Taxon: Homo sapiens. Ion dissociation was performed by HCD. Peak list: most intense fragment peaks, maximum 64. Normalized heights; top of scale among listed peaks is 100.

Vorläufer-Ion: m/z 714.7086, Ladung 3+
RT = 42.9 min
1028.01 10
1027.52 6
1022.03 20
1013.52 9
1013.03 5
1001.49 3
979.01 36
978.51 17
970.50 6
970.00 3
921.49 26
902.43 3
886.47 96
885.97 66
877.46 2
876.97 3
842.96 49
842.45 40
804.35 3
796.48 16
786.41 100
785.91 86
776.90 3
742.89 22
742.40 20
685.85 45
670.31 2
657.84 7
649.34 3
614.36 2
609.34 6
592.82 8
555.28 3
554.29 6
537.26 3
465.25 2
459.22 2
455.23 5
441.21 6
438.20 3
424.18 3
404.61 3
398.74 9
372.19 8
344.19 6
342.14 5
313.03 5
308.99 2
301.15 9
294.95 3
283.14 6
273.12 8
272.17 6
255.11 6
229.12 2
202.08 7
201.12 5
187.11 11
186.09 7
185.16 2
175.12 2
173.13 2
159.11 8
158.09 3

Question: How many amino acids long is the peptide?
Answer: 21 residues in total.

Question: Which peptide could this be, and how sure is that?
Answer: VSNASISLGESVSDVAPTRPR, 0.99

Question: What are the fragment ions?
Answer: y1-NH3+ (158.09), a2+ (159.11), int SI-CO (173.13), y1+ (175.12), int NA (186.09), b2+ (187.11), int SI (201.12), int SN (202.08), int SNA-H2O (255.11), y2+ (272.17), int SNA (273.12), b3-H2O+ (283.14), b3+ (301.15), a4+ (344.19), b4+ (372.19), y7++ (398.74), b5-H2O+ (441.21), b5+ (459.22), b6-H2O+ (554.29), b6-NH3+ (555.28), y11++ (592.82), y5-NH3+ (609.34), y13++ (685.85), y14++ (742.40), y14++ M+1 (742.89), y15-H2O++ (776.90), y15++ (785.91), y15++ M+1 (786.41), y7+ (796.48), y16++ (842.45), y16++ M+1 (842.96), y17-H2O++ (876.97), y17-NH3++ (877.46), y17++ (885.97), y17++ M+1 (886.47), y18++ (921.49), y19-NH3++ (970.00), y19++ (978.51), y19++ M+1 (979.01), y20-H2O++ (1013.03), y20-NH3++ (1013.52), y20++ (1022.03), b11-H2O+ (1027.52)

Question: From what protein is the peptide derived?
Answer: Gamma-tubulin complex component 6 (TUBGCP6, Q96RT7), residues 1083 to 1103.

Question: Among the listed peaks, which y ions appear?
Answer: y1, y2, y7, y11, y13, y14, y15, y16, y17, y18, y19 and y20.

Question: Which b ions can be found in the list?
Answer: b2, b3, b4 and b5.